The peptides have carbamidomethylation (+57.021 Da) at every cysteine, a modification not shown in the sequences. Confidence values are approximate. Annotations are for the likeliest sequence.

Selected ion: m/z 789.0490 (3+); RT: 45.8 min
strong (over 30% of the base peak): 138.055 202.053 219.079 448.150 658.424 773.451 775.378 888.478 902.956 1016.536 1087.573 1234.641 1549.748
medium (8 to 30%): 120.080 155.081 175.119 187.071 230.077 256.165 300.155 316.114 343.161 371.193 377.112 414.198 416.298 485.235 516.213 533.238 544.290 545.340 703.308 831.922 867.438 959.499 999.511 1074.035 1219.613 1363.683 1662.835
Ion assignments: y1+ 175.119, y3+ 416.298, y4+ 545.340, y5+ 658.424, y6+ 773.451, y7+ 888.478, y8+ 1016.536, y9+ 1087.573, y9++ 544.290, y10+ 1234.641, y11+ 1363.683, y13+ 1549.748, y13++ 775.378, y14+ 1662.835, y14++ 831.922, y15++ 867.438, y16++ 902.956, y17++ 959.499, y19++ 1074.035, b2+ 219.079, b4+ 448.150, b7+ 703.308, y8-NH3+ 999.511, b2-CH4SO+ 155.081, GE internal 187.071, ND internal 230.077, IAA internal 256.165, DIA internal 300.155, GEE internal 316.114, NDI internal 343.161, DIAA internal 371.193, M[Oxidation]ND internal 377.112, NDIA internal 414.198, imm(F) 120.080
Matches:
* AM[Oxidation]NDIAAIGEEFAQN[Deamidated]DIELKR: high, 99%
Molecular formula: C100H161N27O37S; Theoretical neutral mass: 2364.1267 Da; Error: -0.7 ppm; Share of listed intensity explained: 84%; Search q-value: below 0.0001

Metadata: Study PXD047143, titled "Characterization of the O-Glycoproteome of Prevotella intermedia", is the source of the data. Species: Prevotella intermedia ATCC 25611 = DSM 20706. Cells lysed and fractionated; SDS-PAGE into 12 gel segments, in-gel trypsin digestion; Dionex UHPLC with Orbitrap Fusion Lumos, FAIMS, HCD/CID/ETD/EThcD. The sample: strain: ATCC 25611. Proteolysis was carried out with trypsin. The mass spectrometer was Orbitrap Fusion Lumos.